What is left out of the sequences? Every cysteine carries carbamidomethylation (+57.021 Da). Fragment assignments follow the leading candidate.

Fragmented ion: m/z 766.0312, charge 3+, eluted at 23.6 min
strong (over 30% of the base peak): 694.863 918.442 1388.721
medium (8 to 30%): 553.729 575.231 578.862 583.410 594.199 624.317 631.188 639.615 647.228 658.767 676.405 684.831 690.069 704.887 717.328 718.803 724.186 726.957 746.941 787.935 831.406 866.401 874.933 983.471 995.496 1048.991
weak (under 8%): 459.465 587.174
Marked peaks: y12^2+ = 694.863; y15^2+ = 831.406; y16^2+ = 874.933; y17^2+ = 918.442; y12 = 1388.721
Interpretation: SLMESSGSEPPVTPSRYESQK
Certainty: tentative
Other candidates: none in contention

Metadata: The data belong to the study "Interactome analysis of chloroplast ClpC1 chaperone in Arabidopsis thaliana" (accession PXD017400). The sample derives from Arabidopsis thaliana. Sample conditions: material: rosette leaf, StrepTactin affinity eluate. Digestion protease: trypsin. Mass spectrometer: Q Exactive.